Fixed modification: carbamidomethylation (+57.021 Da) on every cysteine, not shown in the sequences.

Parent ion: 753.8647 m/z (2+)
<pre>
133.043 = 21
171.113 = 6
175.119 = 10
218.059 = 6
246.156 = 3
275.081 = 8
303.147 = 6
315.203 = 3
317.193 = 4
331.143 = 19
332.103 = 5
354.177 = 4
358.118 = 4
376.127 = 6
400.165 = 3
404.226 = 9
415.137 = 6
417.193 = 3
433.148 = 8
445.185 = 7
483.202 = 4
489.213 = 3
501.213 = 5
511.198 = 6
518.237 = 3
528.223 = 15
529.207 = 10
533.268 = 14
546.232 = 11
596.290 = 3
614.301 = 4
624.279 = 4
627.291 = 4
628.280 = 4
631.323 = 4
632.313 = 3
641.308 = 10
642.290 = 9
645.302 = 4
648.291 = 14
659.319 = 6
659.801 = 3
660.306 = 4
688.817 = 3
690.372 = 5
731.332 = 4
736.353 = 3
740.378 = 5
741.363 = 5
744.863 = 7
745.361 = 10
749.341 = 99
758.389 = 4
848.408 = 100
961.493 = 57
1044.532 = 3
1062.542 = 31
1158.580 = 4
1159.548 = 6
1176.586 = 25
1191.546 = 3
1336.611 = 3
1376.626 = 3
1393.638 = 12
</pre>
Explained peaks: immonium C(cam) = 133.043; b2 = 171.113; y1 = 175.119; internal GC = 218.059; y2 = 246.156; internal CN = 275.081; a3 = 303.147; y3 = 317.193; b3 = 331.143; internal GCN = 332.103; internal CNT-18 = 358.118; internal CNT = 376.127; y4 = 404.226; a4 = 417.193; internal GCNT = 433.148; b4 = 445.185; internal CNTL = 489.213; a5 = 518.237; b5-18 = 528.223; b5-17 = 529.207; y5 = 533.268; b5 = 546.232; a6 = 631.323; b6-18 = 641.308; b6-17 = 642.290; y6 = 648.291; b6 = 659.319; y12-18^2+ = 659.801; y12-18^2+ isotope = 660.306; y7-18 = 731.332; b7-18 = 740.378; b7-17 = 741.363; parent-18^2+ = 744.863; parent-18^2+ isotope = 745.361; y7 = 749.341; b7 = 758.389; y8 = 848.408; y9 = 961.493; y10-18 = 1044.532; y10 = 1062.542; y11-18 = 1158.580; y11-17 = 1159.548; y11 = 1176.586; y12 = 1336.611; y13 = 1393.638
Proposed peptide: IGCNTLVTDESAAR (confidence 99%)
Formula: C60H103N19O24S; Monoisotopic mass: 1505.7144 Da; Error: +0.3 ppm; Share of listed intensity explained: 89%; Backbone bonds with an ion: 13 of 13; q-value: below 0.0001; Protein match: Transcriptional regulator (pRL80079, Q1M9D8); Species: Rhizobium johnstonii; Order not shown by the fragments: none

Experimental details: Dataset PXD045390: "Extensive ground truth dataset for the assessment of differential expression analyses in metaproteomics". Digest: trypsin. These are HCD spectra acquired on Orbitrap Exploris 480.